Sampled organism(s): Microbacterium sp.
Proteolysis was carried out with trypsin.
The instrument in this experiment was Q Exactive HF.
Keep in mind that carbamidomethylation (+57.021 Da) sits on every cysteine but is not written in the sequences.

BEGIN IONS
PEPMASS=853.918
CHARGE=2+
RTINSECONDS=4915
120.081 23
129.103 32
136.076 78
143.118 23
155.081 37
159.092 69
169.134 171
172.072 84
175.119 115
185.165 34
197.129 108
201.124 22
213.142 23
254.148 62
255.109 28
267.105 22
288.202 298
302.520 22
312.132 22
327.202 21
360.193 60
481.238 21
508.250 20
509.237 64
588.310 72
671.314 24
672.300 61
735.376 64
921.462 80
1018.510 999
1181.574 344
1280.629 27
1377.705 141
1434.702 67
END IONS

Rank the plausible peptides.
GNTGPVYPWFGQDIR 99%

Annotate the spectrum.
120.08 is imm. F; 136.08 is imm. Y; 155.08 is int GP; 159.09 is imm. W; 169.13 is int PV-CO; 172.07 is b2; 175.12 is y1; 197.13 is int PV; 254.15 is int GPV; 255.11 is b3-H2O; 288.20 is y2; 312.13 is b4-H2O; 360.19 is int PVY; 508.25 is b6-H2O; 509.24 is b6-NH3; 588.31 is y5; 671.31 is b7-H2O; 672.30 is b7-NH3; 735.38 is y6; 921.46 is y7; 1018.51 is y8; 1181.57 is y9; 1280.63 is y10; 1377.71 is y11; 1434.70 is y12